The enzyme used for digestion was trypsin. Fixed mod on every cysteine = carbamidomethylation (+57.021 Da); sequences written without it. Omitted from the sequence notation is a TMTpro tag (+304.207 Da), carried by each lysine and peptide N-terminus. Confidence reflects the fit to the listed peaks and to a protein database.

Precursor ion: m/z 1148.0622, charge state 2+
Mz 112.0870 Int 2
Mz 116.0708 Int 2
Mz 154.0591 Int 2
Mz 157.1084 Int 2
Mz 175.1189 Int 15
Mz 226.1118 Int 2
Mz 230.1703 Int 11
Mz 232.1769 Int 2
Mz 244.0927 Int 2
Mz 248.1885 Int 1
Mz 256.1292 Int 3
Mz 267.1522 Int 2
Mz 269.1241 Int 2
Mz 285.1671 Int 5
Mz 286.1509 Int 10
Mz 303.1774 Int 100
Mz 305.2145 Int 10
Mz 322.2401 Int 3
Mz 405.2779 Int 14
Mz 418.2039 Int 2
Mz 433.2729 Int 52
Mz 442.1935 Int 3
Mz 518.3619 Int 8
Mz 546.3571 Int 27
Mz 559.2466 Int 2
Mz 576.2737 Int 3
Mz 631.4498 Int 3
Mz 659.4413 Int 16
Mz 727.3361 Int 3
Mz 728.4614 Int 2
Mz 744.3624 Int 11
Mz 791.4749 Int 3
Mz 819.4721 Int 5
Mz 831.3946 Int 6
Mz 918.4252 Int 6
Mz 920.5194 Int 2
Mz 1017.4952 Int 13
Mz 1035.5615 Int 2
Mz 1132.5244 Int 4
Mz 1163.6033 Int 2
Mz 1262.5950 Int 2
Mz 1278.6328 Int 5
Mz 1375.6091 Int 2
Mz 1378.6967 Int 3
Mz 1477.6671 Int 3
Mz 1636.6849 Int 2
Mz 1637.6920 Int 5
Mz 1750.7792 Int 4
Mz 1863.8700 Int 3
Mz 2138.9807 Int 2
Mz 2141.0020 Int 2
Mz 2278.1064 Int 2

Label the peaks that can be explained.
* 175.1189 = y1 +R
* 303.1774 = y2 +Q
* 418.2039 = y3 +D
* 576.2737 = y5 +SA
* 744.3624 = y7 +PA
* 831.3946 = y8 +S
* 918.4252 = y9 +S
* 1017.4952 = y10 +V
* 1132.5244 = y11 +D
* 1375.6091 = y13 +NE
* 1636.6849 = y15 +CT
* 433.2729 = b1 +Q
* 546.3571 = b2 +L
* 659.4413 = b3 +L
* 819.4721 = b4 +C
* 920.5194 = b5 +T
* 1163.6033 = b7 +NE
* 1278.6328 = b8 +D
* 157.1084 = y1-H2O
* 285.1671 = y2-H2O
* 286.1509 = y2-NH3
* 559.2466 = y5-NH3
* 727.3361 = y7-NH3
* 405.2779 = a1
* 518.3619 = a2
* 631.4498 = a3
* 791.4749 = a4
* 244.0927 = int(NE)
* 256.1292 = int(SPA)
* 442.1935 = int(PASAD)
* 112.0870 = imm R-NH3
* 305.2145 = whole tag

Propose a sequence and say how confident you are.
QLLCTNEDVSSPASADQR (99%)

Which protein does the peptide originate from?
Sideroflexin-4 (SFXN4, Q6P4A7), residues 67 to 84.

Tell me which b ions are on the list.
b1, b2, b3, b4, b5, b7 and b8.

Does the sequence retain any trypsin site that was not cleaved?
No missed cleavages.

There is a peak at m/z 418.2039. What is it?
What appears at m/z 418.2039 is y3, namely the last 3 residues (DQR), charge 1+.